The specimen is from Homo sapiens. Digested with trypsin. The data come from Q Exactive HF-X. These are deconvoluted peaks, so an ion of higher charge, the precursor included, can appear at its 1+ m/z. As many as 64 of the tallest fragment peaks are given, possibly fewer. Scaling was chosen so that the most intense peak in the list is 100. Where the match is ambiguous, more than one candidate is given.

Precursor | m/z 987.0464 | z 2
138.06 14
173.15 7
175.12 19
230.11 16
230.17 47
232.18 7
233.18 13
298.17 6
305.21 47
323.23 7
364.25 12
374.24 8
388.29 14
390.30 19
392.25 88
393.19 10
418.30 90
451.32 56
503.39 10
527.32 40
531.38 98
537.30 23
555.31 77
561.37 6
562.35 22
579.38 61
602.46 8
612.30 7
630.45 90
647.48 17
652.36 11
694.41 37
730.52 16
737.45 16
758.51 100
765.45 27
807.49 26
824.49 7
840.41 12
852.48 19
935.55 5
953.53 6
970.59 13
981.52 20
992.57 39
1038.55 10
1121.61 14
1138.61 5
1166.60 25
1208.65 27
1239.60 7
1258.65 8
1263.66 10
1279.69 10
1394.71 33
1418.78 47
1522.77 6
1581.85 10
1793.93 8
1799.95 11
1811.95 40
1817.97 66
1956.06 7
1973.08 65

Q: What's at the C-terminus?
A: That is lysine (K).

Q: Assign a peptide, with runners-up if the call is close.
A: (tmtpro)-SYPLSEGQLDQK(tmtpro), 99%

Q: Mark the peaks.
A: 451.32: y(1); 579.38: y(2); 694.41: y(3); 807.49: y(4); 935.55: y(5); 992.57: y(6); 1121.61: y(7); 1208.65: y(8); 1418.78: y(10); 1581.85: y(11); 392.25: b(1); 555.31: b(2); 652.36: b(3); 765.45: b(4); 852.48: b(5); 981.52: b(6); 1038.55: b(7); 1166.60: b(8); 1279.69: b(9); 1394.71: b(10); 1522.77: b(11); 561.37: y(2)-H2O; 562.35: y(2)-NH3; 537.30: b(2)-H2O; 364.25: a(1); 527.32: a(2); 737.45: a(4); 824.49: a(5); 953.53: a(6); 1138.61: a(8); 1973.08: p; 612.30: internal PLSEGQ; 305.21: intact tag

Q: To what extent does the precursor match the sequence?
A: Calculated m/z 987.0454 implies an error of +1.0 ppm.

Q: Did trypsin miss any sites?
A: No.

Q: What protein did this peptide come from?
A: Liver carboxylesterase 1 (CES1, P23141), residues 365 to 376.